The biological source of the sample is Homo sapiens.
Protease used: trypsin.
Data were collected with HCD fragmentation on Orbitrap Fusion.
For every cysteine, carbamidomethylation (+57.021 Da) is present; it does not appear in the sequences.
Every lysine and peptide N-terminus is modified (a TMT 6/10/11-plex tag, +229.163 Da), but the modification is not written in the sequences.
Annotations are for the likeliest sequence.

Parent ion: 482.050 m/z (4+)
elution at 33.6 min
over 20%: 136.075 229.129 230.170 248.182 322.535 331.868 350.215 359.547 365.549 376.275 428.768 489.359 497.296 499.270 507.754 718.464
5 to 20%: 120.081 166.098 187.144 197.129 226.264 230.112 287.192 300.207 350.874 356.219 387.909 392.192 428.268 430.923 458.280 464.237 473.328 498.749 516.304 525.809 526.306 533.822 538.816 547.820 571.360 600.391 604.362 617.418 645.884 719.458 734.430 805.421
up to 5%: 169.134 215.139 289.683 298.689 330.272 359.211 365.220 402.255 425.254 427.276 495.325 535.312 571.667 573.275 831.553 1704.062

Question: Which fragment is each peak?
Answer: internal TL-CO 187.144 | internal TL-H2O 197.129 | internal TL 215.139 | internal TQ 230.112 | tag ion 230.170 | b1 287.192 | b5+++ 331.868 | b6+++ 365.549 | y1 376.275 | b4++ 428.768 | y2 489.359 | internal KH 495.325 | b5++ 497.296 | b3 499.270 | b6-H2O++ 538.816 | b6++ 547.820 | y3-NH3 600.391 | b7++ 604.362 | y3 617.418 | b8-H2O++ 645.884 | y4 718.464 | y5 831.553

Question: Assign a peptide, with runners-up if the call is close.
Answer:
1. GPN[Deamidated]KHTLTQIK: very high, 98%

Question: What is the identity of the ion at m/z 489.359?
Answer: m/z 489.359 is due to y2, that is, the last 2 residues (IK), charge 1+.